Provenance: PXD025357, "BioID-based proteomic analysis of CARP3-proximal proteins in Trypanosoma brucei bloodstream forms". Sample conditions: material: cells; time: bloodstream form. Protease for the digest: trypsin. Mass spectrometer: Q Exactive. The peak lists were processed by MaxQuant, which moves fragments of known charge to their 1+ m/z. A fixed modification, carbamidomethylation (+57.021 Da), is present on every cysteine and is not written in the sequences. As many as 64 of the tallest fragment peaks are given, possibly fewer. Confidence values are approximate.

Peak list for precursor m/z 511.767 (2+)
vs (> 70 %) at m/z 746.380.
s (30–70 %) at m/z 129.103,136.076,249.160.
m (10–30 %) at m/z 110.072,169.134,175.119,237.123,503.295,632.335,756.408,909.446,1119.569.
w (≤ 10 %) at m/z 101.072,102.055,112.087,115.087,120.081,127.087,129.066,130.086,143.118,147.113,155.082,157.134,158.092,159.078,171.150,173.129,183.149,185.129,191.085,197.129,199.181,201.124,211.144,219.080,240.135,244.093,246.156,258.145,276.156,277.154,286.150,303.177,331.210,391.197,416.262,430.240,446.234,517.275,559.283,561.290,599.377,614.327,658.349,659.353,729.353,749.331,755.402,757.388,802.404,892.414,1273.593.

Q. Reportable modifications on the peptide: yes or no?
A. The answer is no.

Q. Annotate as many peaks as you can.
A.
- y1 +R, 175.119
- y2 +Q, 303.177
- y3 +I, 416.262
- y4 +S, 503.295
- y5 +E, 632.335
- y6 +N, 746.380
- y7 +Y, 909.446
- b2 +LY, 277.154
- b3 +N, 391.197
- y1-NH3, 158.092
- y2-NH3, 286.150
- y5-H2O, 614.327
- y6-NH3, 729.353
- y7-NH3, 892.414
- a2, 249.160
- SI-CO internal, 173.129
- SI internal, 201.124
- NE internal, 244.093
- imm(Q), 101.072
- imm(E), 102.055
- imm(R-NH3), 112.087
- imm(Y), 136.076

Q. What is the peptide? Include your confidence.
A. LYNESIQR (almost certain, 99%)

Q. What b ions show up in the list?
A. b2 and b3.

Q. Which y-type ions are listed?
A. y1, y2, y3, y4, y5, y6 and y7.

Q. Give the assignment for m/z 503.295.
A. Peak at m/z 503.295, assigned y4: the last 4 residues (SIQR), charge 1+.